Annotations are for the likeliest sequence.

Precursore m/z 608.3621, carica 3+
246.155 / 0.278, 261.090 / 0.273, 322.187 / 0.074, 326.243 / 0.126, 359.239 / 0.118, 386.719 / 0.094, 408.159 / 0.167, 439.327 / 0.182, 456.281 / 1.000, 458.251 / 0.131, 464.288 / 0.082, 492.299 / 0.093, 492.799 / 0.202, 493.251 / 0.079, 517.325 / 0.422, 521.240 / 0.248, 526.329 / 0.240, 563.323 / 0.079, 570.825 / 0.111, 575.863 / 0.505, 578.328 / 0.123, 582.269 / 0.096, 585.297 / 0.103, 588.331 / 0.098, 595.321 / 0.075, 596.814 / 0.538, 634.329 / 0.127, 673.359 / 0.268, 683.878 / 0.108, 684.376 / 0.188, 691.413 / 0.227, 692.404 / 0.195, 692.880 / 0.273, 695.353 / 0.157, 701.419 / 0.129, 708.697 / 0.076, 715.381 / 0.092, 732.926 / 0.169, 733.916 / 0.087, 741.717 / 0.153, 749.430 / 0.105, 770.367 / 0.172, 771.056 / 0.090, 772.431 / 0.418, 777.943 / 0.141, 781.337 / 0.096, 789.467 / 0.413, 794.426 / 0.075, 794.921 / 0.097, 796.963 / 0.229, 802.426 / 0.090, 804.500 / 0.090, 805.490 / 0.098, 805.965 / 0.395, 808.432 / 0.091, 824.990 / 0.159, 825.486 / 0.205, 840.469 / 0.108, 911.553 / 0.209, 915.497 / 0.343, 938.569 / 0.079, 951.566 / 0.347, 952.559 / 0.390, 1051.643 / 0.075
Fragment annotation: 246.155 y2, 359.239 y3, 673.359 y6, 772.431 y7, 386.719 y7^2, 692.880 y15^2, 749.430 y16^2, 805.965 y17^2, 326.243 b3, 439.327 b4, 938.569 b11, 1051.643 b12, 585.297 y5-NH3, 683.878 y15-H2O^2, 796.963 y17-H2O^2
Best hit: IVILGGGVAGTIVANQ[Deamidated]LAR (likely, 70%); or IVILGGGVAGTIVAN[Deamidated]QLAR (long shot, 15%)

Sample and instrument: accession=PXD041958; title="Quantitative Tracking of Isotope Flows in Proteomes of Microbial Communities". Conditions of this sample: organism: acid mine drainage microbial community; material: biofilm; time: time point 0; setting: laboratory bioreactor, 40 °C, aerobic. enzyme=trypsin. The instrument was LTQ Orbitrap Velos, and the fragmentation method was CID.